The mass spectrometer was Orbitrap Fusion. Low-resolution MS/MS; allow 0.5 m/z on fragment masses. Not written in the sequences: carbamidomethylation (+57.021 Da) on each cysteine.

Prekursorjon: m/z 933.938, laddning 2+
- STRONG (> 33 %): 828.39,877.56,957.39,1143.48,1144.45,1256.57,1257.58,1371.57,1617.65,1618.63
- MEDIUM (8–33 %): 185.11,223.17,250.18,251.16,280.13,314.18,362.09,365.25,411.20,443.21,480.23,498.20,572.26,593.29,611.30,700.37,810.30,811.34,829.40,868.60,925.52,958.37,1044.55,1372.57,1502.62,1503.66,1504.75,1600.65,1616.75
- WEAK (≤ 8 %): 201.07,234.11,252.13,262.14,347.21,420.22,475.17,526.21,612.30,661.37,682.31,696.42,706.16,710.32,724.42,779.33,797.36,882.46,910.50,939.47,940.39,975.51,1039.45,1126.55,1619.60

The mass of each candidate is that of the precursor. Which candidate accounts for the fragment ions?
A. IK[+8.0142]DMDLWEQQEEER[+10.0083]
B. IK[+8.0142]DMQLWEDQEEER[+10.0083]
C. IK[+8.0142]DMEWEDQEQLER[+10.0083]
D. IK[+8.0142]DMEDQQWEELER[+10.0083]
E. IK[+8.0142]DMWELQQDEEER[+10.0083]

A; IK[+8.0142]DMDLWEQQEEER[+10.0083]. Looking at matched b and y ions, we get 19 for A, 11 for B, 10 for C, 9 for D and 13 for E.

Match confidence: 99%
Fragment matches:
- y(1) +R[+10.0083], 185.11
- y(2) +E, 314.18
- y(3) +E, 443.21
- y(4) +E, 572.26
- y(5) +Q, 700.37
- y(6) +Q, 828.39
- y(7) +E, 957.39
- y(8) +W, 1143.48
- y(9) +L, 1256.57
- y(10) +D, 1371.57
- y(11) +M, 1502.62
- y(12) +D, 1617.65
- y(13)(2+) +K[+8.0142], 877.56
- b(2) +IK[+8.0142], 250.18
- b(3) +D, 365.25
- b(5) +MD, 611.30
- b(6) +L, 724.42
- b(7) +W, 910.50
- b(8) +E, 1039.45
- y(5)-H2O, 682.31
- y(6)-H2O, 810.30
- y(6)-NH3, 811.34
- y(7)-H2O, 939.47
- y(7)-NH3, 940.39
- y(8)-NH3, 1126.55
- y(12)-NH3, 1600.65
- y(13)-H2O(2+), 868.60
- b(3)-H2O, 347.21
- b(5)-H2O, 593.29
- a(6), 696.42
- a(7), 882.46
- b(5) 13C, 612.30
- y(6) 13C, 829.40
- y(7) 13C, 958.37
- y(8) 13C, 1144.45
- y(9) 13C, 1257.58
- y(10) 13C, 1372.57
- y(11) 13C, 1503.66
- y(12) 13C, 1618.63